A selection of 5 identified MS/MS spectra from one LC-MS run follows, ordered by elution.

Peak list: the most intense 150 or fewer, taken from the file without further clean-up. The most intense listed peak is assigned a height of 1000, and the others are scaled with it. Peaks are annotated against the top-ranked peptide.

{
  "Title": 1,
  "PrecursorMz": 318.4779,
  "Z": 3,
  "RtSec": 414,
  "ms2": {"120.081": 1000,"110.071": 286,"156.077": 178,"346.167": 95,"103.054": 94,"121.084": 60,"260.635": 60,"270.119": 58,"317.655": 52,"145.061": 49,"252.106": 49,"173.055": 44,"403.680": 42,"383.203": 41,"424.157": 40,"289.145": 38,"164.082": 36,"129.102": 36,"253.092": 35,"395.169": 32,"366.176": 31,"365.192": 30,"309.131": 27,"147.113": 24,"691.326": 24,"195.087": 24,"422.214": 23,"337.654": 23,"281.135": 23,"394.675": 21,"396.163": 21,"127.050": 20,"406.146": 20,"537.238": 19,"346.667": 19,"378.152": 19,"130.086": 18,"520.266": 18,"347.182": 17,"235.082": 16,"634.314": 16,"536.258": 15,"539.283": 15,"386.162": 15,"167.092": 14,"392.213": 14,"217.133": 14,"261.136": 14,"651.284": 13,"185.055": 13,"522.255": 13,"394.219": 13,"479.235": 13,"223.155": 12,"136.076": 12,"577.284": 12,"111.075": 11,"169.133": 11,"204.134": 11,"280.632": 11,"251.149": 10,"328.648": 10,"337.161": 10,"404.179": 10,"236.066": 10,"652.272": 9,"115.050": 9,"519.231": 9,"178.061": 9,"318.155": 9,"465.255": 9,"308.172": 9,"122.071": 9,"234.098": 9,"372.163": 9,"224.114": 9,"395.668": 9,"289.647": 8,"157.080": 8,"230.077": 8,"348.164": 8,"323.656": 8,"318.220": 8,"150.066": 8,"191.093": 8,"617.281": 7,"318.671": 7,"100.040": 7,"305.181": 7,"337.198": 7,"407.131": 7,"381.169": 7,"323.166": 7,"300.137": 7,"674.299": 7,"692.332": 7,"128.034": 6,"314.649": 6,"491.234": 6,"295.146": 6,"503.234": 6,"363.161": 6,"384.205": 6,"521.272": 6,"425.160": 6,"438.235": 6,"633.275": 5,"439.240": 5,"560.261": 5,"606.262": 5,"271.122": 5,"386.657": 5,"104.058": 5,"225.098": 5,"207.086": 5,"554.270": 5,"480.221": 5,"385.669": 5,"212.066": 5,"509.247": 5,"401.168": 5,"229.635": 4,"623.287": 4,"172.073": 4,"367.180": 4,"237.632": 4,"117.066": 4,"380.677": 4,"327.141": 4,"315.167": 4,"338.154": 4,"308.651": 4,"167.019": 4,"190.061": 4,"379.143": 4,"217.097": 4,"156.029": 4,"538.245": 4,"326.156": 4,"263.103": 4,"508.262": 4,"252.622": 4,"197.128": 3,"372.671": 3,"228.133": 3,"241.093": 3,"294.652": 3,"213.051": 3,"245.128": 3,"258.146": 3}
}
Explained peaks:
ion	m/z
y1	156.077
y2	270.119
y3	383.203
y4	520.266
y4++	260.635
y5	577.284
y5++	289.145
y7	691.326
y7++	346.167
y8++	403.680
b2	263.103
y2-NH3	253.092
y2-NH3++	127.050
y3-H2O	365.192
y3-NH3	366.176
y4-NH3	503.234
y5-NH3	560.261
y5-NH3++	280.632
y6-NH3	617.281
y7-NH3	674.299
y7-NH3++	337.654
y8-NH3++	395.169
int(GG)	115.050
int(N(deam)G-CO)	145.061
int(GH-CO)	167.092
int(GGG)	172.073
int(N(deam)G)	173.055
int(GH)	195.087
int(HI-CO)	223.155
int(IN)	228.133
int(N(deam)GG)	230.077
int(HI)	251.149
int(GHI)	308.172
int(GGGH)	309.131
int(GHIN)	422.214
immonium H	110.071
immonium F	120.081
immonium H isotope	111.075
immonium F isotope	121.084
y1 isotope	157.080
y4++ isotope	261.136
y2 isotope	271.122
y5++ isotope	289.647
y7-NH3++ isotope	338.154
y7++ isotope	346.667
y3-NH3 isotope	367.180
y3 isotope	384.205
y8-NH3++ isotope	395.668
y8++ isotope	404.179
y4 isotope	521.272
y7 isotope	692.332
Proposed peptide: FN(deam)GGGHINH
Confidence: secure, 99%
Stretches of unproven order: none

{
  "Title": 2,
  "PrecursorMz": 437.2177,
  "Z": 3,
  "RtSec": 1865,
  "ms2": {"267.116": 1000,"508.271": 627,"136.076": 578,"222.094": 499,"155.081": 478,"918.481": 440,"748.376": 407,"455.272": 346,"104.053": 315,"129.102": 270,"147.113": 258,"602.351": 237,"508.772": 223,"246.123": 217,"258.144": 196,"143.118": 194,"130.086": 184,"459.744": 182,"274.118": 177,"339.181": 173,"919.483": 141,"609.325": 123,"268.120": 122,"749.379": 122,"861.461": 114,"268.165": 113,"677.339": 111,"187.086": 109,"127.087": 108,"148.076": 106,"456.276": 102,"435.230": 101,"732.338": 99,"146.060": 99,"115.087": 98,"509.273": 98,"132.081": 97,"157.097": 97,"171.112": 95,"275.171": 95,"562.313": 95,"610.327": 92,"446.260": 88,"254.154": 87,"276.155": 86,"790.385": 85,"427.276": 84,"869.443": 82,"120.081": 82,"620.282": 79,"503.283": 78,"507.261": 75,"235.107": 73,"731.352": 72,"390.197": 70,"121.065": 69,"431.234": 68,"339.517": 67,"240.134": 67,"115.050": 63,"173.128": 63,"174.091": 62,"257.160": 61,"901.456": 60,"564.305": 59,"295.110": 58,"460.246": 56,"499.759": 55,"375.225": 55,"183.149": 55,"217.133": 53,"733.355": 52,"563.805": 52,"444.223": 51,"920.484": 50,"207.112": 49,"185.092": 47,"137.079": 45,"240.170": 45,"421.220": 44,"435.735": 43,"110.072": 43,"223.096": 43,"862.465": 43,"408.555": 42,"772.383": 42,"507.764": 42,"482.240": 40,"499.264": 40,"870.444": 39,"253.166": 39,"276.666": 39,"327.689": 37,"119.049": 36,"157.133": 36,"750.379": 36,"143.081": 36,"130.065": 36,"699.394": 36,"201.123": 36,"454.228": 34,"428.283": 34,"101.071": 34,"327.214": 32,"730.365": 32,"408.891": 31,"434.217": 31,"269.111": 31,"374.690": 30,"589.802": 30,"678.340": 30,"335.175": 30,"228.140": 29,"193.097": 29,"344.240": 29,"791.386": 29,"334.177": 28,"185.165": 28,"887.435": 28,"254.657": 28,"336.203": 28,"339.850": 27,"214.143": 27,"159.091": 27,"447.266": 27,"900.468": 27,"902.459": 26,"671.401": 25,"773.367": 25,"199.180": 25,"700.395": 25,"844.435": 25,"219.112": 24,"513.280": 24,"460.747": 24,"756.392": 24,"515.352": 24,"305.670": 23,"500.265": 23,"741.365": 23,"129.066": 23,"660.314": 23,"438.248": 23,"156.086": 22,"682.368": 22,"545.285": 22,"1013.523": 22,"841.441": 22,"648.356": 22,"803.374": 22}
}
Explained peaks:
ion	m/z
y1	147.113
y2	275.171
y4	562.313
y5	677.339
y6	748.376
y6++	374.690
y7	861.461
y7++	431.234
y8	918.481
y8++	459.744
y9++	508.271
y9+++	339.181
y10++	589.802
b2	295.110
y1-H2O	129.102
y1-NH3	130.086
y2-H2O	257.160
y2-NH3	258.144
y4-NH3	545.285
y5-NH3	660.314
y6-H2O	730.365
y6-NH3	731.352
y7-NH3	844.435
y8-H2O	900.468
y8-NH3	901.456
y9-H2O++	499.264
y9-NH3++	499.759
a2	267.116
int(PG-CO)	127.087
int(GI-CO)	143.118
int(PG)	155.081
int(GI)	171.112
int(PGI)	268.165
int(PGIAD)	454.228
int(PGIADR)	610.327
immonium Q	101.071
immonium M	104.053
immonium Y	136.076
immonium Y isotope	137.079
int(PG) isotope	156.086
a2 isotope	268.120
y9+++ isotope	339.517
y9+++ 2nd isotope	339.850
y8++ isotope	460.246
y8++ 2nd isotope	460.747
y9-NH3++ isotope	500.265
y9++ isotope	508.772
y9++ 2nd isotope	509.273
y5 isotope	678.340
y6 isotope	749.379
y6 2nd isotope	750.379
y7 isotope	862.465
y8-NH3 isotope	902.459
y8 isotope	919.483
y8 2nd isotope	920.484
Proposed peptide: MYPGIADRMQK
Confidence: secure, 99%
Stretches of unproven order: R8-M9

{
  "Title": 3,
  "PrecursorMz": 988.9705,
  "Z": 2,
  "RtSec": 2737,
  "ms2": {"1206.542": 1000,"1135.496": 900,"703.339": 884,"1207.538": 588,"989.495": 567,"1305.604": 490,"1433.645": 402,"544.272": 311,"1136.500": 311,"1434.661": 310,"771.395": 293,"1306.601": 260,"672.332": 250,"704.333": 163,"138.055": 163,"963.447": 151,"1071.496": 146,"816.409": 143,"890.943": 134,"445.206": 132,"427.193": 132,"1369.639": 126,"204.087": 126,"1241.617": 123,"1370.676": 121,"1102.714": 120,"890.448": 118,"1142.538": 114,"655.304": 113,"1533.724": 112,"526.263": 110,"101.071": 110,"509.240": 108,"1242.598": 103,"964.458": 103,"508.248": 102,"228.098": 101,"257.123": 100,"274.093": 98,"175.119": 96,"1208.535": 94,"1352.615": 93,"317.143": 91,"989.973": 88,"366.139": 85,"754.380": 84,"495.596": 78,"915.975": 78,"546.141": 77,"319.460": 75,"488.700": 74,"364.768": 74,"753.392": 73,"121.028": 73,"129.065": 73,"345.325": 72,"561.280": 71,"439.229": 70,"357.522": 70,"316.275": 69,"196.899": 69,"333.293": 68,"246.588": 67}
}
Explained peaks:
ion	m/z
y1	175.119
y6	703.339
y7	816.409
y8	963.447
y10	1135.496
y11	1206.542
y12	1305.604
y13	1433.645
b4	317.143
b5	445.206
b6	544.272
b7	672.332
b8	771.395
y10-CH4SO	1071.496
y11-CH4SO	1142.538
b3-H2O	228.098
b5-H2O	427.193
b6-H2O	526.263
b7-NH3	655.304
b8-H2O	753.392
b8-NH3	754.380
int(GA)	129.065
int(GAQ)	257.123
immonium Q	101.071
y8 isotope	964.458
y10 isotope	1136.500
y11 isotope	1207.538
y11 2nd isotope	1208.535
y12 isotope	1306.601
Proposed peptide: STGAQVQVAGDM(ox)LPNSTER
Confidence: secure, 99%
Stretches of unproven order: S1-A4, G10-D11, P14-E18

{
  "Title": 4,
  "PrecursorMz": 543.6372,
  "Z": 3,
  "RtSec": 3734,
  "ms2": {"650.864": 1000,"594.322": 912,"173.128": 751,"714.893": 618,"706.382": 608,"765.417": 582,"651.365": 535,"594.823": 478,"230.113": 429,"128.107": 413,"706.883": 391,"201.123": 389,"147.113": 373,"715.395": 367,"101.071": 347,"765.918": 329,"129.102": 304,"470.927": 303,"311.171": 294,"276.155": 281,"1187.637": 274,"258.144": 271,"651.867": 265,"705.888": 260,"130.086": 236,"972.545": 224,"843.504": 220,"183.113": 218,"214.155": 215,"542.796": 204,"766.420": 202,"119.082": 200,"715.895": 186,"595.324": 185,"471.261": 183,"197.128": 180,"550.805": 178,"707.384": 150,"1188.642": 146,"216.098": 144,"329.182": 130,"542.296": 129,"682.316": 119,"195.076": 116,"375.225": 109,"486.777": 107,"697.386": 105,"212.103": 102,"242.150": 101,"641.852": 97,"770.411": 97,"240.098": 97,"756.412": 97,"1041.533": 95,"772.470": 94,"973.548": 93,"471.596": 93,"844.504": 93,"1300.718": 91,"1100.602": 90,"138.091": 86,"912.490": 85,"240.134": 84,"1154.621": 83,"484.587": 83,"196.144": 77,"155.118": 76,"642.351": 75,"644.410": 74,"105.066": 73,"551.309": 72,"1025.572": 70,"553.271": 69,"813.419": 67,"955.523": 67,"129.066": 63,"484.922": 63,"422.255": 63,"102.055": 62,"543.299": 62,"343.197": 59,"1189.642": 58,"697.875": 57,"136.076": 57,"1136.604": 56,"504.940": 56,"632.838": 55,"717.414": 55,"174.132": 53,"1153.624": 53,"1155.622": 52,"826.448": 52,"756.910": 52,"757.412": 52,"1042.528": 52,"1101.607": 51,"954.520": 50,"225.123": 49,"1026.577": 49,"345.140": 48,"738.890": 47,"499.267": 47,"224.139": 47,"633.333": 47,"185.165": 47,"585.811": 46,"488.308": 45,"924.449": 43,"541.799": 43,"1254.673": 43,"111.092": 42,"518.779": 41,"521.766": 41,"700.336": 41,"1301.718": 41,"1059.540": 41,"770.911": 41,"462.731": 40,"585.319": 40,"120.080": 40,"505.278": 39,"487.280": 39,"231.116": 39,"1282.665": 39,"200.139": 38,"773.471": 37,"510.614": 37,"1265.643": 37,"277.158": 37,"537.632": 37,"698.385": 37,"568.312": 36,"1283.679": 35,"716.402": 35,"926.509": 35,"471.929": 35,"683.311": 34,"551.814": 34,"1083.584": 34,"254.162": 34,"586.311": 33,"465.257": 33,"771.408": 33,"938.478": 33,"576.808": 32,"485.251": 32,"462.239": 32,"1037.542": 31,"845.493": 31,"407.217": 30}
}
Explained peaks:
ion	m/z
y1	147.113
y2	276.155
y3	375.225
y4	488.308
y5	644.410
y6	772.470
y7	843.504
y7++	422.255
y8	972.545
y8++	486.777
y9	1100.602
y9++	550.805
y10	1187.637
y10++	594.322
y11	1300.718
y11++	650.864
y12++	714.893
y13++	765.417
y13+++	510.614
b2	201.123
b3	329.182
b11	1254.673
y1-H2O	129.102
y1-NH3	130.086
y2-H2O	258.144
y8-NH3	955.523
y9-NH3	1083.584
y9-H2O++	541.799
y10-H2O++	585.319
y10-NH3++	585.811
y12-H2O++	705.888
y12-NH3++	706.382
y13-H2O++	756.412
b2-H2O	183.113
b3-H2O	311.171
a2	173.128
prec-H2O+++	537.632
int(TQ-H2O)	212.103
int(QL-CO)	214.155
int(SQ)	216.098
int(TQ)	230.113
int(QL)	242.150
int(TQL)	343.197
int(SQE)	345.140
immonium Q	101.071
immonium E	102.055
a2 isotope	174.132
int(TQ) isotope	231.116
y2 isotope	277.158
y8++ isotope	487.280
y9++ isotope	551.309
y9++ 2nd isotope	551.814
y10-NH3++ isotope	586.311
y10++ isotope	594.823
y10++ 2nd isotope	595.324
y11++ isotope	651.365
y11++ 2nd isotope	651.867
y12-NH3++ isotope	706.883
y12-NH3++ 2nd isotope	707.384
y12++ isotope	715.395
y12++ 2nd isotope	715.895
y12++ 3rd isotope	716.402
y13-H2O++ isotope	756.910
y13-H2O++ 2nd isotope	757.412
y13++ isotope	765.918
y13++ 2nd isotope	766.420
y6 isotope	773.471
y7 isotope	844.504
y8 isotope	973.548
y9 isotope	1101.607
y10 isotope	1188.642
y10 2nd isotope	1189.642
y11 isotope	1301.718
Proposed peptide: VTQLSQEAQRIVEK
Confidence: secure, 99%
Stretches of unproven order: none

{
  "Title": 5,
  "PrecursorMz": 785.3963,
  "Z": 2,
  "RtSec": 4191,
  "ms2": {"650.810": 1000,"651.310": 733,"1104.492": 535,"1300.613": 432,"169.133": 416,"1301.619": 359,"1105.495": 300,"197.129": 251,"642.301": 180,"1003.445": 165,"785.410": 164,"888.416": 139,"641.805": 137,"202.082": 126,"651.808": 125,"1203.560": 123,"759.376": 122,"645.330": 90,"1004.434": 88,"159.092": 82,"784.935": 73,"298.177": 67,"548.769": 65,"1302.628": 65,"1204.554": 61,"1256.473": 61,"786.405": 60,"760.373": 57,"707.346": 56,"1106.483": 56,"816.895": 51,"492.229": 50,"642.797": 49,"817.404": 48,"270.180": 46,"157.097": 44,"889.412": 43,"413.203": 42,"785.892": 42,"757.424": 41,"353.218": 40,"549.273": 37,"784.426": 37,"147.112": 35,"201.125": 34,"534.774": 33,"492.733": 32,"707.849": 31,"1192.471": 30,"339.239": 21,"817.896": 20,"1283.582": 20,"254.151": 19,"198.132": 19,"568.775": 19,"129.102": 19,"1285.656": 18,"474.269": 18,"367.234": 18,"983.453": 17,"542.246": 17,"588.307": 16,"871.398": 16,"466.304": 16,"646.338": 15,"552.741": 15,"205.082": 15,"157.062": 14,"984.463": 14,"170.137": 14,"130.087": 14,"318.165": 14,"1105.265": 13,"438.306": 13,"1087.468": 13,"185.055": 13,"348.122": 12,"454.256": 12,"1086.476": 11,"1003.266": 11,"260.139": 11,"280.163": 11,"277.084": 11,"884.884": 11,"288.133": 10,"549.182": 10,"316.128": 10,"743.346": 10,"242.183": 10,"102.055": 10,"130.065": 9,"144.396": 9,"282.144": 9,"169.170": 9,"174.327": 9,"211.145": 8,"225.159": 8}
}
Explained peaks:
ion	m/z
y2	205.082
y3	318.165
y4	474.269
y5	588.307
y6	645.330
y7	759.376
y8	888.416
y9	1003.445
y10	1104.492
y11	1203.560
y12	1300.613
y12++	650.810
y13++	707.346
b2	157.097
b3	270.180
b4	367.234
b5	466.304
y8-NH3	871.398
y10-H2O	1086.476
y10-NH3	1087.468
y12-NH3	1283.582
y12-H2O++	641.805
y12-NH3++	642.301
a2	129.102
a3	242.183
a4	339.239
a5	438.306
int(PV-CO)	169.133
int(PV)	197.129
int(VT)	201.125
int(IP)	211.145
int(PVT-H2O)	280.163
int(PVT)	298.177
int(PVTD)	413.203
int(PVTDE)	542.246
immonium E	102.055
int(PV-CO) isotope	170.137
int(PV) isotope	198.132
y6 isotope	646.338
y12++ isotope	651.310
y12++ 2nd isotope	651.808
y13++ isotope	707.849
y7 isotope	760.373
y8 isotope	889.412
y10 isotope	1105.495
y11 isotope	1204.554
y12 isotope	1301.619
y12 2nd isotope	1302.628
Proposed peptide: VGIPVTDENGNRLGE
Confidence: secure, 99%
Stretches of unproven order: V1-G2, G14-E15

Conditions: In terms of species, the sample is from Homo sapiens. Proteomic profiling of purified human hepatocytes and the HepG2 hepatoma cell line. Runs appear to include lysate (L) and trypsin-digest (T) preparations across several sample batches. The spectra were recorded with HCD fragmentation.